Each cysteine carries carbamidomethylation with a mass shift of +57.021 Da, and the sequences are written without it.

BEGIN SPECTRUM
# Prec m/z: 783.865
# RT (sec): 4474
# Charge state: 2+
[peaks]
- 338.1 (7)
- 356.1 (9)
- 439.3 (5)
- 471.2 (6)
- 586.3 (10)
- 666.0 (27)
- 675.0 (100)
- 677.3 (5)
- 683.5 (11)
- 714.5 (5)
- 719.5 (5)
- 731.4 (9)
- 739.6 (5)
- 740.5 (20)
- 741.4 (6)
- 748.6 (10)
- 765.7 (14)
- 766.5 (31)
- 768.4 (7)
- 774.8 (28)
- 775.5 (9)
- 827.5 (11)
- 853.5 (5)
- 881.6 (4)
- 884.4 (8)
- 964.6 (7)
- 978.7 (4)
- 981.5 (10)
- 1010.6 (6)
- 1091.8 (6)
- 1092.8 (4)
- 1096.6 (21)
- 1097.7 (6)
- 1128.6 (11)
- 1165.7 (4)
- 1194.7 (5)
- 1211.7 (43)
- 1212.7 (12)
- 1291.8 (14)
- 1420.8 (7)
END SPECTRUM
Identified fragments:
y3 439.3
y5 683.5
y6 740.5
y7 853.5
y9 1096.6
y10 1211.7
y11(2+) 675.0
y12(2+) 748.6
b3 356.1
b4 471.2
b6 714.5
b7 827.5
b8 884.4
b10 1128.6
b11 1291.8
b12 1420.8
y10-NH3 1194.7
y11-H2O(2+) 666.0
y12-H2O(2+) 739.6
b5 or y4 586.3
b9 or y8 981.5
precursor-H2O(2+) 774.8
y6 iso1 741.4
y9 iso1 1097.7
y10 iso1 1212.7
First choice: AFHN(+0.98)DQLGPFYEK (very high, 99%)
Elemental formula: C73H99N17O22; Bonds covered: 10 of 12; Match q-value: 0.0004; Source protein: Ornithine aminotransferase (rocD, P38021); Organism: Bacillus subtilis; Neutral mass: 1565.715 Da

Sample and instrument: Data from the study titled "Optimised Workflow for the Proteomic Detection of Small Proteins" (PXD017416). The sample analysed here came from Bacillus subtilis subsp. subtilis str. 168. Experimental condition: strain: 168 trp+; material: cells; extract: trypsin digest; method: LTQ Orbitrap Elite, CID. Proteins were proteolysed with trypsin. Fragmentation mode: CID. Expect fragment mass errors of up to 0.5 m/z.